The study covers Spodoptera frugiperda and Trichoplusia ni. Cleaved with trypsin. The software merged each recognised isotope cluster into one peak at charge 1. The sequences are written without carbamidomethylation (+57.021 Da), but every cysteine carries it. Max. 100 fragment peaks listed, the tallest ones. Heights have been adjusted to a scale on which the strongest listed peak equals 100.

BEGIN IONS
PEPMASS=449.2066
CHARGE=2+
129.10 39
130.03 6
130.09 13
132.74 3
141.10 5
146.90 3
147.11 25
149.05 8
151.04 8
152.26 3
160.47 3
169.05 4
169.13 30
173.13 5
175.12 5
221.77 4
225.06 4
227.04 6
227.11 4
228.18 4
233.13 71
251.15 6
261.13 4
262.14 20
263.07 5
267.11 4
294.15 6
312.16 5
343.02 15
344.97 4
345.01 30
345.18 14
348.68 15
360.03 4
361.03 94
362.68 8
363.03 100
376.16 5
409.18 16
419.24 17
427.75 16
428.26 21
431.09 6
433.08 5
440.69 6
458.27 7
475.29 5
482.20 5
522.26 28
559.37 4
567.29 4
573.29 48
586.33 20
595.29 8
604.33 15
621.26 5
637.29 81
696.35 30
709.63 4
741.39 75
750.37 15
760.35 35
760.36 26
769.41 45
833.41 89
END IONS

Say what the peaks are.
147.11 -> y1 +K, 262.14 -> y2 +D, 409.18 -> y3 +M[+15.9949], 522.26 -> y4 +L, 637.29 -> y5 +D, 750.37 -> y6 +I, 261.13 -> b2 +M[+15.9949]I, 376.16 -> b3 +D, 129.10 -> y1-H2O, 130.09 -> y1-NH3, 345.18 -> y3-CH4SO, 573.29 -> y5-CH4SO, 312.16 -> b3-CH4SO, 233.13 -> a2, 440.69 -> p-NH3++

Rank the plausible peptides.
M[+15.9949]IDLM[+15.9949]DK
Estimated probability: 0.99

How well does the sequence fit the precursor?
The theoretical value, m/z 449.2064, yields a relative error of +0.3 ppm.

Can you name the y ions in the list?
y1, y2, y3, y4, y5 and y6.